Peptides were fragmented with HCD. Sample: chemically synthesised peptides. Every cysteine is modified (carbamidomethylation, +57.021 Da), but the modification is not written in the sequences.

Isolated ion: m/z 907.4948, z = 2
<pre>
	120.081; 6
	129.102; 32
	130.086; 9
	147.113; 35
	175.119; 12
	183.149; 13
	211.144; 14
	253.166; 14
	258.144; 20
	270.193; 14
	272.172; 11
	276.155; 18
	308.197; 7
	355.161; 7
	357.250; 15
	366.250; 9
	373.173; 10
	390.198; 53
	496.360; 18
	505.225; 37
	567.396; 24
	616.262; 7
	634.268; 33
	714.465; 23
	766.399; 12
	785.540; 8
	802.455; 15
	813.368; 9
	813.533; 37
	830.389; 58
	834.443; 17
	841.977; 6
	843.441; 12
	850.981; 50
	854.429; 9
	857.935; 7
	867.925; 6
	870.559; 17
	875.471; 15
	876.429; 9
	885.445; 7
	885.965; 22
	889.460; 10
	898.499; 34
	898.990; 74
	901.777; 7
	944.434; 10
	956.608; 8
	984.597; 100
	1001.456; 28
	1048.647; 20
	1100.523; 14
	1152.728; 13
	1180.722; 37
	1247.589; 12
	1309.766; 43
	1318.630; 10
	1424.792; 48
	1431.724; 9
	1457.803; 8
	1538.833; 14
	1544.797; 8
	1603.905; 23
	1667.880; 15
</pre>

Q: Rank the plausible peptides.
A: IRIIAFVGNPVEDNEK
Match confidence: firm
Close rivals: none

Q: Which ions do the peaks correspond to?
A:
mz,ion
984.597,b9
898.990,prec-NH3++
830.389,y7
390.198,y3
1424.792,b13
1309.766,b12
813.533,b7
1180.722,b11
505.225,y4
147.113,y1
898.499,prec-H2O++
634.268,y5
129.102,y1-H2O
1001.456,y9
567.396,b5
714.465,b6
258.144,y2-H2O
496.360,b4
276.155,y2
834.443,b15++
870.559,b8
1667.880,b15
1100.523,y10
1538.833,b14
270.193,b2
253.166,b2-NH3
1152.728,a11
1247.589,y11
944.434,y8
373.173,y3-NH3
1318.630,y12
130.086,y1-NH3
813.368,y7-NH3
1431.724,y13
366.250,b3-NH3
956.608,a9
785.540,a7
1544.797,y14
616.262,y5-H2O
120.081,Imm-F
Likely interfering peptide: LPPISEEPPRVLEPLK/2 at m/z 907.52, with b2 211.144, b3 308.197, y3 357.250, b7 766.399, y9 1048.647, b13 1457.803, y14 1603.905